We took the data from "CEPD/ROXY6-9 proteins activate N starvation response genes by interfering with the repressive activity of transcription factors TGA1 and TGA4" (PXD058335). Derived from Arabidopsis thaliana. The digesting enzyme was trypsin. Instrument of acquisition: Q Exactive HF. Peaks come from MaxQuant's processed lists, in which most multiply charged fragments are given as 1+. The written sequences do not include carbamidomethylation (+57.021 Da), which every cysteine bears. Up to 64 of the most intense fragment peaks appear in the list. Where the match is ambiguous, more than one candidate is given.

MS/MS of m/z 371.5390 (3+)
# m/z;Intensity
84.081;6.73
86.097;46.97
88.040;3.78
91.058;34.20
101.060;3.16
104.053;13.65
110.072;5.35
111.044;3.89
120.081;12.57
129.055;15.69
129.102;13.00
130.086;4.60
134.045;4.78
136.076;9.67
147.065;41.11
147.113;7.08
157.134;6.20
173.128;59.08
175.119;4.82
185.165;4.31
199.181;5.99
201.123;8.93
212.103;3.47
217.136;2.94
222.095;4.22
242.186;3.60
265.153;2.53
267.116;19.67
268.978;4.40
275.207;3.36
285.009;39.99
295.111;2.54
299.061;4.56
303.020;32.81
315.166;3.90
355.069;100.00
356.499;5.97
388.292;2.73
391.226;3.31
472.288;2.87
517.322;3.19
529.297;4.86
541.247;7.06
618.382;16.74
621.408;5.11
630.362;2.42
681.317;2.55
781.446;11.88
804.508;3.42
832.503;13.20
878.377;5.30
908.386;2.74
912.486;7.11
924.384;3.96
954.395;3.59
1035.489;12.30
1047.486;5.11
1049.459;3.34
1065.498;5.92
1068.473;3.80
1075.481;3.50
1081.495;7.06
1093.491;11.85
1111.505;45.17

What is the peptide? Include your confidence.
SIMYTELKK
Reliability: 0.99

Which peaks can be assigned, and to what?
84.081: immonium K-NH3, 86.097: immonium L/I, 104.053: immonium M, 129.102: y1-H2O, 130.086: y1-NH3, 136.076: immonium Y, 147.113: y1, 173.128: a2, 201.123: b2, 275.207: y2, 388.292: y3, 391.226: y6++, 618.382: y5, 781.446: y6, 912.486: y7

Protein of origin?
Topless-related protein 2 (TPR2, Q9LRZ0), residues 141 to 149.